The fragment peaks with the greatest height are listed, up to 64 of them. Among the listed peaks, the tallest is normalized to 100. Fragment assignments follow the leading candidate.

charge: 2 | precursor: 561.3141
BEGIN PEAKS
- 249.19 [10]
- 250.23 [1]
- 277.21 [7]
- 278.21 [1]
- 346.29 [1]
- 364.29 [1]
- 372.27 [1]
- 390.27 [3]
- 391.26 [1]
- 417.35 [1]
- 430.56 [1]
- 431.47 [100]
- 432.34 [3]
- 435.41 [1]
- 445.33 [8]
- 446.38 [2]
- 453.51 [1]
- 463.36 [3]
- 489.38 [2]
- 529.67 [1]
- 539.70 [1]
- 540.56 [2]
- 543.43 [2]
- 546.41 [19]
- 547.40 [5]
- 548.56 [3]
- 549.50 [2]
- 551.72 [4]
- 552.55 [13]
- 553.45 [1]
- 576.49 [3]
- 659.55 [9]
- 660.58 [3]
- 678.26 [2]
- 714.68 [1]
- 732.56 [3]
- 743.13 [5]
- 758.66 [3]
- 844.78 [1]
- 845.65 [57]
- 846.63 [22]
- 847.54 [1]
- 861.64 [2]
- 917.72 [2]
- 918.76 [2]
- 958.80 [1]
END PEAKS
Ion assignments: [(390.27, "y(3)"), (546.41, "y(5)"), (659.55, "y(6)"), (758.66, "y(7)"), (845.65, "y(8)"), (277.21, "b(2)"), (463.36, "b(4)"), (576.49, "b(5)"), (732.56, "b(7)"), (445.33, "b(4)-18"), (249.19, "a(2)"), (552.55, "p-18^2"), (391.26, "y(3) M+1"), (547.40, "y(5) M+1"), (660.58, "y(6) M+1"), (846.63, "y(8) M+1")]
Peptide candidates:
1. YISVLGVENK, 0.99
Modifications: none; Molecular formula: C51H84N12O16; Monoisotopic mass: 1120.6128 Da; Error: +0.7 ppm; Intensity explained: 53%; Protein match: PsbP C-terminal domain-containing protein (SELMODRAFT_47401, D8S758); Species: Selaginella moellendorffii; Observed mass: 1120.614 Da; Order not fixed by the main ion series: Y1-I2, G6-V7, E8-K10

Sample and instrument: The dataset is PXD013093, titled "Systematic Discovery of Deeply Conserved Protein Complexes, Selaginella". The sample comes from Selaginella moellendorffii. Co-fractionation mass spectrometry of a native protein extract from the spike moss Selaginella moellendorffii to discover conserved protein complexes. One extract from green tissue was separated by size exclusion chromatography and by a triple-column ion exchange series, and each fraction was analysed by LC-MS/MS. Digestion of the proteins employed trypsin. Mass spectrometer: Orbitrap Fusion Lumos. Fragment masses are of low resolution, good to about 0.5 m/z.